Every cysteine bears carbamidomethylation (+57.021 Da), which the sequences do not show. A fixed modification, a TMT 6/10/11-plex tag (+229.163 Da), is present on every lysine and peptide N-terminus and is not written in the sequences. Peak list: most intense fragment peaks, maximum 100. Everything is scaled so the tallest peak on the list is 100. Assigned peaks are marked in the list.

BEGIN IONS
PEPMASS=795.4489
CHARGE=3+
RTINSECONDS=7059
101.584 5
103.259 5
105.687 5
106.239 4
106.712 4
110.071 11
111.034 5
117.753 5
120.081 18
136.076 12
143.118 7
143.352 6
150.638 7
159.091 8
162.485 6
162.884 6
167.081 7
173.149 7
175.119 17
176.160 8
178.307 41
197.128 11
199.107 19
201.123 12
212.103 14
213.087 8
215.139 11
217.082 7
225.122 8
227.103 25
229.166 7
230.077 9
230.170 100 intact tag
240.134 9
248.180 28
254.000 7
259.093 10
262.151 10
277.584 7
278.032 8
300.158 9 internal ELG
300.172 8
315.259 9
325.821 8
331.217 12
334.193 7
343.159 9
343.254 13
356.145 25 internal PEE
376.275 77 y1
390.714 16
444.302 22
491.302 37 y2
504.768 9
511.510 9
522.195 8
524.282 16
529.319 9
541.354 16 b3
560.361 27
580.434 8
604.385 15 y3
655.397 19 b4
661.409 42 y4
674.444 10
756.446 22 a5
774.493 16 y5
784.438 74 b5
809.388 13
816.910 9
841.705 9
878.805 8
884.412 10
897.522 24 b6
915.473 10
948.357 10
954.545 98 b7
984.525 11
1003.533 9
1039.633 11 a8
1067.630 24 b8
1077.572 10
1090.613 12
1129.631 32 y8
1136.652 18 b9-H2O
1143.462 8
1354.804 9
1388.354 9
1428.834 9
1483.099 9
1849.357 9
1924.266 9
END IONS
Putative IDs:
* PTLNELGISTPEELGLDK 98%
Modifications: only the fixed ones
Chemical formula: C100[13C]8H180N22[15N]2O35
Monoisotopic mass: 2383.3252 Da
Mass error: -0.1 ppm
Intensity explained: 46%
From protein: Cytochrome c oxidase subunit 5A, mitochondrial (Cox5a, P12787)
Location: 128-145
Protein's organism: Mus musculus
Stretches of unproven order: P1-L3, S9-T10, P11-E13

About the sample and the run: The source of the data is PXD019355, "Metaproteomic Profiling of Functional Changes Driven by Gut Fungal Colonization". The specimen is from Mus musculus. Conditions of this sample: material: jejunal tissue. Proteins were cut into peptides with trypsin. Recorded with HCD fragmentation (instrument: Orbitrap Fusion Lumos).